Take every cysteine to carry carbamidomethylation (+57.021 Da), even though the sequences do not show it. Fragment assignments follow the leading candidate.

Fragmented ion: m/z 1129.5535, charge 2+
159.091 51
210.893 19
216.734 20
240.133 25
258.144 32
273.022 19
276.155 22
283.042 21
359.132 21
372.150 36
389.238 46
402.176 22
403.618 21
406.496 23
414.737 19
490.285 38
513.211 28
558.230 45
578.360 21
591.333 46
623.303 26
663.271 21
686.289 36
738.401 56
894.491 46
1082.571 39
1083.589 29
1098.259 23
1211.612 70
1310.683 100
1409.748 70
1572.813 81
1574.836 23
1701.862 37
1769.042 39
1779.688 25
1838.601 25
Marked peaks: 276.155 -> y2, 389.238 -> y3, 490.285 -> y4, 591.333 -> y5, 738.401 -> y6, 894.491 -> y8, 1082.571 -> y10, 1211.612 -> y11, 1310.683 -> y12, 1409.748 -> y13, 1572.813 -> y14, 359.132 -> b3, 558.230 -> b6, 686.289 -> b7, 258.144 -> y2-H2O, 159.091 -> immonium W
Sequence: WGDAGAQYVVESTGVFTTIEK (confidence 0.99)
Chemical formula: C102H152N24O34
Monoisotopic mass: 2257.0903 Da
Mass error: +1.0 ppm
Intensity explained: 61%
Observed mass: 2257.092 Da
Residues whose order the peaks leave open: W1-D3, A4-A6, S12-T13, G14-V15, E20-K21

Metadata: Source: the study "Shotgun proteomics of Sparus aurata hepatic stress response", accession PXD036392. Biological source: Sparus aurata. Sample details: material: liver; trial: net handling; time: 45 days. Proteins were proteolysed with trypsin. The instrument was Q Exactive.